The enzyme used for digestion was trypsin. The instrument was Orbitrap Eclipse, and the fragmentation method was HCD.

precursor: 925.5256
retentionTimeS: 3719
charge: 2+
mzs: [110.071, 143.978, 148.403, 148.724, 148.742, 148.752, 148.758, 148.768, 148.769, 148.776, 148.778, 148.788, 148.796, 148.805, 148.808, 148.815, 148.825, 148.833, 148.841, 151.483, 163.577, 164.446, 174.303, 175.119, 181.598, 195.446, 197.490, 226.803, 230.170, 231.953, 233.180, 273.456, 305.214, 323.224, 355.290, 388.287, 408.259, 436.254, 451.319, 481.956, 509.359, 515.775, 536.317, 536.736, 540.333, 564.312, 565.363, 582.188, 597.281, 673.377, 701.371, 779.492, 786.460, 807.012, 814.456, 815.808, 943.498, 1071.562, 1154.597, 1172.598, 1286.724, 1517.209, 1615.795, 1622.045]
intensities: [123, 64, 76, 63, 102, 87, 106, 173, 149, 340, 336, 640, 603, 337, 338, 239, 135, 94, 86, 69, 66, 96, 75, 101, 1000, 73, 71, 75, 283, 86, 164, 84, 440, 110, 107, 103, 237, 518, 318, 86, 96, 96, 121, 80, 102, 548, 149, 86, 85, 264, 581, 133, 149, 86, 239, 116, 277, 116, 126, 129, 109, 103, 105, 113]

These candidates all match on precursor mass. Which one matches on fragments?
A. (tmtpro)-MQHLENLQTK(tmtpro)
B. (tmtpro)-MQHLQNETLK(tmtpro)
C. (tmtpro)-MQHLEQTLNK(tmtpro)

C; (tmtpro)-MQHLEQTLNK(tmtpro). A count of matched b and y ions gives 7 for A, 6 for B and 10 for C.

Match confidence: secure
Peaks accounted for: 451.319 y1 +K(tmtpro), 565.363 y2 +N, 779.492 y4 +TL, 436.254 b1 +(tmtpro)-M, 564.312 b2 +Q, 701.371 b3 +H, 814.456 b4 +L, 943.498 b5 +E, 1071.562 b6 +Q, 1172.598 b7 +T, 1154.597 b7-H2O, 408.259 a1, 536.317 a2, 673.377 a3, 786.460 a4, 110.071 Imm-H, 305.214 intact tag